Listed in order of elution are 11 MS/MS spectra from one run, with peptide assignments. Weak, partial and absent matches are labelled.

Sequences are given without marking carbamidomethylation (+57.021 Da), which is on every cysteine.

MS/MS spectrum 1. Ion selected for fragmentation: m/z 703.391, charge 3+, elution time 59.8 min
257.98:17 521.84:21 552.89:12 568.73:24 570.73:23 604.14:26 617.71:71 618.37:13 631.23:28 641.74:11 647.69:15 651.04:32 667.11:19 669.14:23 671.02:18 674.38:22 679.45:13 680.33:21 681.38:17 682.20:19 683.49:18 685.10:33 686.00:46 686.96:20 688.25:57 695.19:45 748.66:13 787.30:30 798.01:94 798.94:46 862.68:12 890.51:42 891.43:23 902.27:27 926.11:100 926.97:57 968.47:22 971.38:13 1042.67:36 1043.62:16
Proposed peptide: AWAGKPENLVAGQQELLKR
Reliability: 0.90
Assigned peaks: 257.98 = b2 or b5^2 | 521.84 = y9^2 | 617.71 = y17^3 | 685.10 = y12^2 | 798.01 = y14^2 | 890.51 = y16^2 | 926.11 = y17^2 | 971.38 = y8 | 1042.67 = y9 | 1043.62 = y9 isotope

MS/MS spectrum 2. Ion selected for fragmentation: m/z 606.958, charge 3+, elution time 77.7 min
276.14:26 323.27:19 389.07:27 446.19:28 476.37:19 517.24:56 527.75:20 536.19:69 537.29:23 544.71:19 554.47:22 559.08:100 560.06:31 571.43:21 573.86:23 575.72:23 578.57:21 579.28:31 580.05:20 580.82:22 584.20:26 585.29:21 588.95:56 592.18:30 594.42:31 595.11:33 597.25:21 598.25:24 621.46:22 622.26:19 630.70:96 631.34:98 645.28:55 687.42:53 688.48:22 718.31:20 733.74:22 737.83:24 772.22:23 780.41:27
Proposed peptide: GSDWLGDQDSIQQLTR
Reliability: 0.99
Assigned peaks: 276.14 = y2 | 323.27 = y5^2 | 389.07 = y3 | 446.19 = b4 | 517.24 = y4 | 544.71 = y9^2 | 559.08 = b5 | 560.06 = b5 isotope | 598.25 = b6-H2O | 630.70 = y11^2 | 645.28 = y5 | 687.42 = y12^2 | 772.22 = b14^2 | 780.41 = y13^2

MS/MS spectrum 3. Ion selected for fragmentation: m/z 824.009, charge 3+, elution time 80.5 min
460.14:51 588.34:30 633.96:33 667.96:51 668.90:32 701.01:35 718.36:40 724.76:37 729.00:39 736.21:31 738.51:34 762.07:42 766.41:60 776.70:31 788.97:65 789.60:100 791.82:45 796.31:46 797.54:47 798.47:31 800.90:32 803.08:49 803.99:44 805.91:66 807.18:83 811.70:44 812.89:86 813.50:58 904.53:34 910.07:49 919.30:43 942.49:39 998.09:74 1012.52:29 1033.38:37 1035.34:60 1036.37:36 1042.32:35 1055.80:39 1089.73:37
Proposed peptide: NADM[Oxidation]GEEMQQDAVDCATQALEK
Reliability: 0.60
Could also be: NADMGEEM[Oxidation]QQDAVDCATQALEK (0.30)
Same sequence; the site is what is uncertain.
Assigned peaks for the leading candidate: 460.14 = y4 | 588.34 = y5 | 718.36 = b13^2 | 724.76 = y13^2 | 788.97 = y14^2 | 919.30 = y16^2 | 1035.34 = y9 | 1036.37 = y9 isotope

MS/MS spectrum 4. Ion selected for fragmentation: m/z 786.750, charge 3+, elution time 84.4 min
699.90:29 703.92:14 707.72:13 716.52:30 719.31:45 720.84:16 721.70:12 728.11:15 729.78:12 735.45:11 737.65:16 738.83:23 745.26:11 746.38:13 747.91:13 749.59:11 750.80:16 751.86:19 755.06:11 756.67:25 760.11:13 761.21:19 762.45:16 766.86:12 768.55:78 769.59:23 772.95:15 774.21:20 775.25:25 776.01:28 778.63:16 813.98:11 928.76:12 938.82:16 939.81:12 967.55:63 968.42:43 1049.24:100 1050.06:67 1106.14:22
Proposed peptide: NFYGGNGIVGAQVPLGAGLAFAHK
Reliability: 0.90
Assigned peaks: 719.31 = y15^2 | 768.55 = y16^2 | 772.95 = b16^2 | 967.55 = y21^2 | 1049.24 = y22^2

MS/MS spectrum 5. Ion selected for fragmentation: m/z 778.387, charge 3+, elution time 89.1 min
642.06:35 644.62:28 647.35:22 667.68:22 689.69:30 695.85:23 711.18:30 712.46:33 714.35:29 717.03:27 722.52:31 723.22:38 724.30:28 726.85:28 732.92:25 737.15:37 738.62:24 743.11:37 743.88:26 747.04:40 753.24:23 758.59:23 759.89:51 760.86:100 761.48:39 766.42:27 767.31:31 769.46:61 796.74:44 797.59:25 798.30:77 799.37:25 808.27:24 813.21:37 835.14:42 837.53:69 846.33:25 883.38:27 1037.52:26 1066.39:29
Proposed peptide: TPAVGIDLGTTYSCVGVFQYGK
Reliability: 0.60
Assigned peaks: 642.06 = y5 | 723.22 = y6-H2O | 767.31 = b8 | 796.74 = b16^2 | 798.30 = y7 | 799.37 = y7 isotope | 837.53 = b17-H2O^2 | 846.33 = b17^2

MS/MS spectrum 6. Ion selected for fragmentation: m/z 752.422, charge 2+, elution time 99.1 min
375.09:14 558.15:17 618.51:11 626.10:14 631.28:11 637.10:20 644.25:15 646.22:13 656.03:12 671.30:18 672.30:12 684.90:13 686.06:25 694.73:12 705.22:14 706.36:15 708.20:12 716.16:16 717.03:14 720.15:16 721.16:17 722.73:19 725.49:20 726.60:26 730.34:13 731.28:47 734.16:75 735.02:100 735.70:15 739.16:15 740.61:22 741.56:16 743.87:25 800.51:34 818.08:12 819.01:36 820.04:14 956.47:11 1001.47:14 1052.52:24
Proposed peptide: NFLETVEIQIGLK
Reliability: 0.90
Assigned peaks: 375.09 = b3 | 558.15 = y5 | 671.30 = y6 | 800.51 = y7

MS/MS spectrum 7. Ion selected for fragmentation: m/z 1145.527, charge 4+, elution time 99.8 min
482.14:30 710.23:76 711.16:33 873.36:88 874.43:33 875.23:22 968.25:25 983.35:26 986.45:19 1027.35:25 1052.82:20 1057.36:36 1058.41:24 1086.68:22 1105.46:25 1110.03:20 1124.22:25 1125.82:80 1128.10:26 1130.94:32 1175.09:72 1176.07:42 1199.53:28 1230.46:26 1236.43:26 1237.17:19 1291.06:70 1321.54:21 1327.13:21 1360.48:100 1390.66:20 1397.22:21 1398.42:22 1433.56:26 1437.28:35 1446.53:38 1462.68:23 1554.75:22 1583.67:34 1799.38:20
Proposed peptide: VSDTVVEPYNATLSVHQLVENTDESYCIDNEALYDICFR
Reliability: 0.90
Assigned peaks: 482.14 = y3 | 710.23 = y5 | 711.16 = y5 isotope | 873.36 = y6 | 874.43 = y6 isotope | 986.45 = y7 | 1027.35 = b19^2 | 1057.36 = y8 | 1058.41 = y8 isotope | 1199.53 = y19^2 or b22^2 | 1321.54 = b24^2 | 1327.13 = y33^3 | 1437.28 = b26-H2O^2 | 1446.53 = b26^2

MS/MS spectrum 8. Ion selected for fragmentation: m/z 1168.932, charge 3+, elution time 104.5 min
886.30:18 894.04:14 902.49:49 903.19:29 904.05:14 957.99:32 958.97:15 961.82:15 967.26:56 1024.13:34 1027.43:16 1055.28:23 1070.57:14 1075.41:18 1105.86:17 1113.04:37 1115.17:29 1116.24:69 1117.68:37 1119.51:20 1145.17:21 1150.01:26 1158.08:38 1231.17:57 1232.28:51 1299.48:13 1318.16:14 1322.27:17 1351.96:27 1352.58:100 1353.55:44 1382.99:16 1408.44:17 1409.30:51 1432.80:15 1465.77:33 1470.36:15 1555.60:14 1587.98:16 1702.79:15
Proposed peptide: APYDELIEINLSTLEPHVNGPFTPDLANPISK
Reliability: 0.90
Assigned peaks: 902.49 = y17^2 | 967.26 = y18^2 | 1075.41 = b19^2 | 1113.04 = y30^3 | 1117.68 = y21^2 | 1231.17 = y23^2 | 1299.48 = y12 | 1352.58 = y25^2

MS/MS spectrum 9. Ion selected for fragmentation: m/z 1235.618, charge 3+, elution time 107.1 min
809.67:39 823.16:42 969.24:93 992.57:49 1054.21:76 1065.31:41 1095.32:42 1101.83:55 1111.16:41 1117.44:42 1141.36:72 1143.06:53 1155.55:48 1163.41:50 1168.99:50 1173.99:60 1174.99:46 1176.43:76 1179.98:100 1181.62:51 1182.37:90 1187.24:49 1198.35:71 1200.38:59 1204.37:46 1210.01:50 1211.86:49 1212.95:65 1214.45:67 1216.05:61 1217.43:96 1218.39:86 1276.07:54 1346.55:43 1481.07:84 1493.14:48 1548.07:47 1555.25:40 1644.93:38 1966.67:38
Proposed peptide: M[Oxidation]LSEDELRDAVLLIFANKQDLPNAMNAAEITDK
Reliability: 0.55
Assigned peaks: 992.57 = y9 | 1176.43 = b10 | 1216.05 = y22^2 or b21^2 | 1493.14 = y27^2

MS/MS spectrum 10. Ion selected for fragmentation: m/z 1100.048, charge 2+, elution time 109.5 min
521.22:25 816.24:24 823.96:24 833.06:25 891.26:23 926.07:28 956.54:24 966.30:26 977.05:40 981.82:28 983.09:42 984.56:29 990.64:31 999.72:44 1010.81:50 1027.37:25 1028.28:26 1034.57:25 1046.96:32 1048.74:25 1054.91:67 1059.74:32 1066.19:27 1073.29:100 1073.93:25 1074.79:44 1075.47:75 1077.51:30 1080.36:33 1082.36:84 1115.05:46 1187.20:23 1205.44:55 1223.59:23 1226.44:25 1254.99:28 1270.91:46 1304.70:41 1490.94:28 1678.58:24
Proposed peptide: IQDFEDFVQSVDIAAFNKI
Reliability: 0.90
Assigned peaks: 521.22 = y4 | 891.26 = y8 | 966.30 = a8 | 990.64 = y9 | 1034.57 = b18^2 or y18-H2O^2 | 1077.51 = y10 | 1205.44 = y11 | 1304.70 = y12 | 1678.58 = b15

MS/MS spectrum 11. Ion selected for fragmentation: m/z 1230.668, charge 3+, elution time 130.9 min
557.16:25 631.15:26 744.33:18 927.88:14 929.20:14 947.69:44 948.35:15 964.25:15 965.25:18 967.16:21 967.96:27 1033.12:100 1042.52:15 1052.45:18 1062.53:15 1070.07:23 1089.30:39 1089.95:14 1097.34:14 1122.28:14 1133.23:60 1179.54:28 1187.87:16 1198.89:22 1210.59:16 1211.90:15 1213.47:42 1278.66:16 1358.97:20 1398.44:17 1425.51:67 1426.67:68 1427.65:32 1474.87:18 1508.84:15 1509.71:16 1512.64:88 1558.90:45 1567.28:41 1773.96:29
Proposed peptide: WDAAIPIFAEVPITAGLSVLLSPELDNLIEQNLK
Reliability: 0.60
Assigned peaks: 557.16 = b5 | 631.15 = y5 | 744.33 = y6 | 1033.12 = b20^2 | 1089.30 = b21^2 | 1133.23 = b22^2 | 1213.47 = b11 | 1425.51 = y12 | 1426.67 = y12 isotope | 1509.71 = y28-H2O^2 | 1512.64 = y13 | 1567.28 = y29^2

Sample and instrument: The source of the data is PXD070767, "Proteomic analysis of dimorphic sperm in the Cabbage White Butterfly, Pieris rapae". Species: Pieris rapae rapae. Sperm from ejaculatory duct separated by panning in PBS with protease inhibitor, pelleted; tryptic peptides on 50 cm PepMap C18, 240 min gradient, Orbitrap Fusion Lumos DDA positive mode, CID MS2; label-free quantification in Proteome Discoverer 2.4. Recorded for this sample: health: wild-caught adult male. The proteins underwent trypsin digestion. Peptides were fragmented with CID and the spectra were recorded on Orbitrap Fusion Lumos. Fragments were measured at unit resolution, so match them within 0.5 m/z.